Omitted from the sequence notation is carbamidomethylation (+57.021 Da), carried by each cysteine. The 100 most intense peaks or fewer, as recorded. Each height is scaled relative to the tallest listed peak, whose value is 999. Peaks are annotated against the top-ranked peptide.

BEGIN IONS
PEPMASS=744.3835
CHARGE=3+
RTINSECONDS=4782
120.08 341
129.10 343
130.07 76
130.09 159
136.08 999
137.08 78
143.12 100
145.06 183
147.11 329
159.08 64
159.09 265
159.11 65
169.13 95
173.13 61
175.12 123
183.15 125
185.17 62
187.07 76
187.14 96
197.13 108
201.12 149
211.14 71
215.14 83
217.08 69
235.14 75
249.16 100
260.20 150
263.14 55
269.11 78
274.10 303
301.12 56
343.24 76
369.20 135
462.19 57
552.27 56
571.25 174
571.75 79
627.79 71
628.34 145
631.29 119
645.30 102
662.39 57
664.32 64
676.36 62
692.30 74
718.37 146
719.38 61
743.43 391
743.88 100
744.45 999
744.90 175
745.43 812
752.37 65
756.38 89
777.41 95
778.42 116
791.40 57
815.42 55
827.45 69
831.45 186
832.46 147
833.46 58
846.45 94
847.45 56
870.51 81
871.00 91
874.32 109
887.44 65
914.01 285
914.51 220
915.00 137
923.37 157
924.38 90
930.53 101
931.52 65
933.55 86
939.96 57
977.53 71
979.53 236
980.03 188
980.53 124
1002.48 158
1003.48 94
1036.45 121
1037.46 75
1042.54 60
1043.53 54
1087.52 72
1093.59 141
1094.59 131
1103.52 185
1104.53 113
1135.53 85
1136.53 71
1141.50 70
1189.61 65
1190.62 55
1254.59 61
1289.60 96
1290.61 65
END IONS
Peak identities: y1 at 147.11, y2 at 260.20, y5 at 676.36, y6 at 777.41, y8 at 977.53, y10 at 1189.61, y13++ at 778.42, y16++ at 914.01, y17++ at 979.53, b2 at 145.06, b3 at 274.10, b10 at 1042.54, y1-H2O at 129.10, y1-NH3 at 130.09, imm. W at 159.09, y16++ isotope at 914.51, y16++ 2nd isotope at 915.00, y17++ isotope at 980.03, y17++ 2nd isotope at 980.53, y10 isotope at 1190.62
Proposed sequence: SGQ[+0.9840]MSAIRPLPDSLTTWEIK
P(correct): 98%
Lower-ranked matches: none in contention
Chemical formula: C98H159N25O32S | Cleavages seen: 10 of 19 | Neutral mass: 2230.129 Da | Order taken from the database: S1-G2, S5-I7, R8-L10, P11-D12, S13-L14, T16-E18

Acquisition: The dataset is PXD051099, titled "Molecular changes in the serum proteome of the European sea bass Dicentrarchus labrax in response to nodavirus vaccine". The analysed material came from Dicentrarchus labrax. Conditions of this sample: material: blood serum. Peptides were generated by digestion with trypsin. The data come from Orbitrap Exploris 480.